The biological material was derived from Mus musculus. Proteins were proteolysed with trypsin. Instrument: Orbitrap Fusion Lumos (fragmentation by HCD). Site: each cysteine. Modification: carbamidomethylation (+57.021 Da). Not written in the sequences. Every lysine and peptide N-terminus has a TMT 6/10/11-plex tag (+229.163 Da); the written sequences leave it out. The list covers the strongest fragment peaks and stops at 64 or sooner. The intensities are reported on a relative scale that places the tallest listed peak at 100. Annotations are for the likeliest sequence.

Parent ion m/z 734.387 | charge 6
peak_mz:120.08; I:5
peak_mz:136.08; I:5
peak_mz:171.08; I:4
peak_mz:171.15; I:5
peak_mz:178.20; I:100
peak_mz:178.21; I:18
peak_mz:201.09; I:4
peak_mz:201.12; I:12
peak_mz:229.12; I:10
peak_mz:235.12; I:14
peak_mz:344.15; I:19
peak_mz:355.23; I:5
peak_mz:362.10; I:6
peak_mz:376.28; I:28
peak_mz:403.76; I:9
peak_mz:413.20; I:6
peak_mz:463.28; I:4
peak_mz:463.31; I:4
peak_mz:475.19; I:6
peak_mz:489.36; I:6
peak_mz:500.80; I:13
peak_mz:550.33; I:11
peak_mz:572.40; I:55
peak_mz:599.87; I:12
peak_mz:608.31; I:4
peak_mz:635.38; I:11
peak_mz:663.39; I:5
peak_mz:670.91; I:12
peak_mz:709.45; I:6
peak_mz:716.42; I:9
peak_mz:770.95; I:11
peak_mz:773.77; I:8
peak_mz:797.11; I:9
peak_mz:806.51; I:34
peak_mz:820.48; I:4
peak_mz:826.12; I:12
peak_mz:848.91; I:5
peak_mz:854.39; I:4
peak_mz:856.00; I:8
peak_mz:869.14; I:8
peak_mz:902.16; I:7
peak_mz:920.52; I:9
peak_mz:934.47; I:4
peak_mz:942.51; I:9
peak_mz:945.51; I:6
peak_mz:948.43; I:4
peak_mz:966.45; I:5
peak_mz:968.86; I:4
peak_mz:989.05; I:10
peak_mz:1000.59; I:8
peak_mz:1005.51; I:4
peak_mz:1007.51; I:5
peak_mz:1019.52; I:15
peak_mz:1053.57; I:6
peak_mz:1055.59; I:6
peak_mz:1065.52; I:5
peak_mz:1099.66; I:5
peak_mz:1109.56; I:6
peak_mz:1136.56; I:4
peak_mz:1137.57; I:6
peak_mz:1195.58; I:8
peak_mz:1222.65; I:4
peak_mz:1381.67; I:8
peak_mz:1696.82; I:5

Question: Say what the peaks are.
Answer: 201.09 int. AE; 201.12 int. LS; 229.12 int. EV; 235.12 int. HP; 355.23 y4^2; 376.28 y1; 403.76 y5^2; 500.80 y7^2; 550.33 y8^2; 572.40 y3; 599.87 y9^2; 635.38 y10^2; 670.91 y11^2; 709.45 y4; 770.95 y13^2; 797.11 y21^3; 806.51 y5; 820.48 y14^2; 826.12 y22^3; 856.00 y15^2; 869.14 y23^3; 902.16 y24^3; 920.52 y16^2; 968.86 y26^3; 989.05 y17^2; 1000.59 y7; 1053.57 y18^2; 1099.66 y8

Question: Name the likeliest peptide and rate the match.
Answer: DMLNVSGHLLSTAEVESALVEHEAVAEAAVVGHPHPVK
Reliability: 90%

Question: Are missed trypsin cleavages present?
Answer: There are none.

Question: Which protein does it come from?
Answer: Acetyl-coenzyme A synthetase, cytoplasmic (Acss2, Q9QXG4), residues 570 to 607 (not unique: other genes encoding it, 1).